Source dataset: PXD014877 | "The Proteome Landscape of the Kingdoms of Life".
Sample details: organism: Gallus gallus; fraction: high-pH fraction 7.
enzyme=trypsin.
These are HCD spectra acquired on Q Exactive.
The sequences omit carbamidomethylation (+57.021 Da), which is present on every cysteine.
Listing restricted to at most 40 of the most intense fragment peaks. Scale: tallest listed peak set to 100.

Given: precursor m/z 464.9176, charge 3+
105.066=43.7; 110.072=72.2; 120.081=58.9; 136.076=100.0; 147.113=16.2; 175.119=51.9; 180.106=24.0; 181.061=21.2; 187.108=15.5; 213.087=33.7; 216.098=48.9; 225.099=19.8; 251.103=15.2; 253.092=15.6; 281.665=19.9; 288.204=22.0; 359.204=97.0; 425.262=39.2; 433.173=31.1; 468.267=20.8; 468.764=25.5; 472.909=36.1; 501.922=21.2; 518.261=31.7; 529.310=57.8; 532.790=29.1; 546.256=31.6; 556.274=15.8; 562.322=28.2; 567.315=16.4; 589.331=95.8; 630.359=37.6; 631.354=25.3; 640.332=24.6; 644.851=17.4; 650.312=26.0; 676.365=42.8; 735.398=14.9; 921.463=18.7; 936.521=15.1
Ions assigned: 175.119 (y1+ +R); 359.204 (y3+ +PS); 180.106 (y3++); 529.310 (y5+ +GL); 630.359 (y6+ +T); 532.790 (y10++); 589.331 (y11++ +I); 216.098 (b2+ +SQ); 650.312 (b6+); 921.463 (b9+ +ITG); 644.851 (y12-NH3++)
Putative IDs:
1. SQIEGLITGLPSR and a sodium ion in place of a proton (+21.982 Da), position not fixed by the fragments, probability 0.90
Source protein: Nucleolar protein 58 (NOP58, A0A8V1A6A3)